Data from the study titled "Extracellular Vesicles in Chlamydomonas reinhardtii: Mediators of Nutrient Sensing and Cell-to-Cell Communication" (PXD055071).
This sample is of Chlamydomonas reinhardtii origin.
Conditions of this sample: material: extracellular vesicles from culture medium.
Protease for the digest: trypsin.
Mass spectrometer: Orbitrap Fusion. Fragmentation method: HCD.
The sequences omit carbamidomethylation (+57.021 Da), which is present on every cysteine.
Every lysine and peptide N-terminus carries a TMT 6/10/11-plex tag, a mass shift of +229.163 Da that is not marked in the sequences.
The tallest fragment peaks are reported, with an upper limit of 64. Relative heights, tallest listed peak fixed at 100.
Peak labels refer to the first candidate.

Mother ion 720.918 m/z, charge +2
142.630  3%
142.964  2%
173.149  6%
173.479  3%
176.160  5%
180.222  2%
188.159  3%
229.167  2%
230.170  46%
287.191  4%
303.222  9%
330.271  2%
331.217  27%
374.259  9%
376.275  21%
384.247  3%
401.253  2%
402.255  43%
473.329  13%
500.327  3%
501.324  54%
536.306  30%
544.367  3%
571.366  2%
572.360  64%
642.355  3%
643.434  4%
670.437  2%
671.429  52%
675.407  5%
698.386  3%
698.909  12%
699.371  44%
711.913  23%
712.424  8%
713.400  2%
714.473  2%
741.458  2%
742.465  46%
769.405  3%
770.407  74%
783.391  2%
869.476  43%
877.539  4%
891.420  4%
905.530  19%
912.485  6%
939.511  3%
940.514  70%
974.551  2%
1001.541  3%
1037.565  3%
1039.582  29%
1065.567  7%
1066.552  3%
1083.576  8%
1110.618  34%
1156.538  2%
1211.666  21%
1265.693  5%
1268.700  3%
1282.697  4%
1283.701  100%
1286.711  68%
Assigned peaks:
- y1, 376.275
- y2, 536.306
- y3, 699.371
- y4, 770.407
- y5, 869.476
- y6, 940.514
- y7, 1039.582
- y8, 1110.618
- b1, 331.217
- b2, 402.255
- b3, 501.324
- b4, 572.360
- b5, 671.429
- b6, 742.465
- b7, 905.530
- b8, 1065.567
- b2-H2O, 384.247
- a1, 303.222
- a2, 374.259
- a3, 473.329
- a4, 544.367
- a5, 643.434
- a6, 714.473
- a7, 877.539
- a8, 1037.565
- parent-H2O 2+, 711.913
- cleaved tag, 230.170
Plausible peptides:
1. TAVAVAYCK [0.99]
Formula: C59[13C]8H111N13[15N]2O17S | Share of listed intensity explained: 71% | Bond coverage: 8 of 8 | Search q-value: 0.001 | Protein: Small ribosomal subunit protein uS9c (CHLRE_13g573351v5, A8HSU7) | Position in protein: 14-22 | Protein's organism: Chlamydomonas reinhardtii | Precursor neutral mass: 1439.821 Da | Order taken from the database: none